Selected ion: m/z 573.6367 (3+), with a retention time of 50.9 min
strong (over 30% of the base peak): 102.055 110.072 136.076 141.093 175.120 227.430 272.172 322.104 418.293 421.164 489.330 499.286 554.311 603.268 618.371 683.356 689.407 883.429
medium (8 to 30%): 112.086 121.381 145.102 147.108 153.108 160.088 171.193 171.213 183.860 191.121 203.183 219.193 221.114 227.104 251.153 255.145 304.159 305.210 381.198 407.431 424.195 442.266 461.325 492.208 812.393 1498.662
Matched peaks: b3 (618.37); b1 (418.29); b2 (489.33); y1 (175.12); immonium H (110.07); b4 (689.41); immonium E (102.06); y4 (554.31); y7 (883.43); y5 (683.36); y3++ (221.11); y6 (812.39); tag ion (305.21); y2 (304.16); immonium R-NH3 (112.09); y3-NH3 (424.20)
Top candidate: [iTRAQ8plex]-LAEAFAEELHER
Chance of being right: 99%
Modifications: an iTRAQ 8-plex tag on the N-terminus
Chemical formula: C69[13C]7H119N20[15N]O24
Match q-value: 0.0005
Neutral mass: 1717.888 Da

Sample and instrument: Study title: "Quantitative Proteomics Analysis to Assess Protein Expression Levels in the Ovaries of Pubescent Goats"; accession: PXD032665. The sample analysed here came from Capra hircus. The sample: strain: Anhui white goat; material: ovary; itraq mix: prepubertal and pubertal ovaries. The protein sample was treated with trypsin for digestion. Spectrometer: Q Exactive HF.